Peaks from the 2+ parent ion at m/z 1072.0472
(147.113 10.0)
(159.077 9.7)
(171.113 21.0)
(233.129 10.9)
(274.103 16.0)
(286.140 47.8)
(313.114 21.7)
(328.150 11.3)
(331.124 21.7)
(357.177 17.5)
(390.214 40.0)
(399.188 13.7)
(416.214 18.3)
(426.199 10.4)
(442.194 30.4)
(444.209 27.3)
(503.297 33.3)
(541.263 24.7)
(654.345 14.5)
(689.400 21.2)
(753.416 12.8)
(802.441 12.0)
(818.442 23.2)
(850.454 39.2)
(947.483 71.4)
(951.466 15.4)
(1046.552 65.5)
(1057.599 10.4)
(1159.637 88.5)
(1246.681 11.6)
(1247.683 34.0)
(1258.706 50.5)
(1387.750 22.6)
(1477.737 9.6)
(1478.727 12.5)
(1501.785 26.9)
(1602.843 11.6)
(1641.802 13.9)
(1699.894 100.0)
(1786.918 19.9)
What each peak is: y1 +K 147.113; y3 +GW 390.214; y4 +L 503.297; y6 +SV 689.400; y7 +E 818.442; y8 +E 947.483; y9 +V 1046.552; y10 +L 1159.637; y11 +V 1258.706; y12 +E 1387.750; y13 +N 1501.785; y14 +T 1602.843; y15 +P 1699.894; y15++ 850.454; y16 +S 1786.918; b2 +GI 171.113; b3 +D 286.140; b4 +A 357.177; b5 +S 444.209; b6 +P 541.263; b5-H2O 426.199; a5 416.214; internal-AS 159.077; internal-DAS 274.103; internal-PTNE 442.194; internal-PTNEVL 654.345
Candidates, best first:
  GIDASPTNEVLVEESVLGWK	very strong, 99%
Elemental formula: C95H151N23O33; Calculated monoisotopic mass: 2142.0845 Da; Share of listed intensity explained: 80%; Backbone bonds with an ion: 16 of 19; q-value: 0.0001; From protein: Carbamoyl phosphate synthase large chain (carB, A0A3G8M6W3); Precursor neutral mass: 2142.080 Da; Residues the ladder does not order: G1-I2, S15-V16, G18-W19

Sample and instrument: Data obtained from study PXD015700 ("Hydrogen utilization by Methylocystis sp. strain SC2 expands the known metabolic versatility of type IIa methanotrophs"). Taxonomy: Methylocystis hydrogenophila. Sample details: strain: SC2; material: cells. Digestion of the proteins employed trypsin. Instrument used: Q Exactive.